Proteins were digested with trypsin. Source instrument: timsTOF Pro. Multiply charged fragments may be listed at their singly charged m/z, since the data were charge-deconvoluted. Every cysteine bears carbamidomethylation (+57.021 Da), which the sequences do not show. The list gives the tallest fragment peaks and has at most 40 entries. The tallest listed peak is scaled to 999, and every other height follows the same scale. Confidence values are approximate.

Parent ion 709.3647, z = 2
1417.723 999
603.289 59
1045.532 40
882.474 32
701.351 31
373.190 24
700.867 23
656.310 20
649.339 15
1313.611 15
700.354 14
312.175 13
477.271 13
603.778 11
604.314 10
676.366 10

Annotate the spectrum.
y2 = 312.18, b3 = 373.19, y9++ = 603.29, b5 = 649.34, y5 = 656.31, prec-H2O++ = 700.35, prec-NH3++ = 700.87, y7 = 882.47, y8 = 1045.53, prec = 1417.72

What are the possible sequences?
{"LVCYLLQESHR": "99%"}

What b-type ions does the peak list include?
b3 and b5.

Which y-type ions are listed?
y2, y5, y7, y8 and y9.

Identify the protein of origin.
Peroxisomal acyl-coenzyme A oxidase 3 (Acox3, Q9EPL9), residues 521 to 531.